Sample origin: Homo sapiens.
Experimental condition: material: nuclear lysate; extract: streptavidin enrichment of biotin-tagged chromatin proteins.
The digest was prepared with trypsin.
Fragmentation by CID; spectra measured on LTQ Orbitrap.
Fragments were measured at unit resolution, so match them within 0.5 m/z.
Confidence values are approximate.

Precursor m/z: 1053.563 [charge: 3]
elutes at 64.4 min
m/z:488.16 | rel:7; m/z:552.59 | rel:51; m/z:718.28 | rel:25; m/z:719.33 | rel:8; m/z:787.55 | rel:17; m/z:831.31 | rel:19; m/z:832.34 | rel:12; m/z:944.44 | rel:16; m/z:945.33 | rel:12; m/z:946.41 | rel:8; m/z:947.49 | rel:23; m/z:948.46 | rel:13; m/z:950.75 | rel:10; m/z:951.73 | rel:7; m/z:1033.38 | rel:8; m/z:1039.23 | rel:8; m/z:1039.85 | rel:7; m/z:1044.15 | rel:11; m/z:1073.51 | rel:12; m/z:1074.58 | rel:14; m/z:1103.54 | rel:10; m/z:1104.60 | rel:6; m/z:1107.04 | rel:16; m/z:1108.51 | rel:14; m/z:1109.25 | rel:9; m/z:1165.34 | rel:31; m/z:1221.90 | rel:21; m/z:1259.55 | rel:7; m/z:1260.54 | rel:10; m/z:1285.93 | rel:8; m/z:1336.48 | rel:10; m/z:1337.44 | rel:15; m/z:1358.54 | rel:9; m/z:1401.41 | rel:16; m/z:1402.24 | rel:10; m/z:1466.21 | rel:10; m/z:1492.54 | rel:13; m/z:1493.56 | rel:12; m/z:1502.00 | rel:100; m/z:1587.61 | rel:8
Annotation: 947.49 y8, 1103.54 y9, 552.59 y9 2+, 950.75 y16 2+, 1108.51 y19 2+, 1285.93 y22 2+, 1336.48 y23 2+, 488.16 b2, 718.28 b4, 831.31 b5, 944.44 b6, 1073.51 b7, 1259.55 b9, 1358.54 b10, 1107.04 b17 2+, 1260.54 b21-H2O 2+, 719.33 b4 13C, 832.34 b5 13C, 945.33 b6 13C, 948.46 y8 13C, 1104.60 y9 13C
Hits: {"[TMT6plex]-EETEIIEGEVVEIQIDRPATGTGSK[TMT6plex]": 0.90}
Modifications: a TMT 6/10/11-plex tag on the N-terminus and a TMT 6/10/11-plex tag on K25
Elemental formula: C130[13C]8H230N32[15N]2O49
Theoretical neutral mass: 3157.6760 Da
Intensity explained: 48%
Backbone bonds with an ion: 10 of 24
From protein: RuvB-like 2 (RUVBL2, Q9Y230)
Organism: Homo sapiens
Stretches of unproven order: E1-E2, G8-E9, V11-D16, P18-K25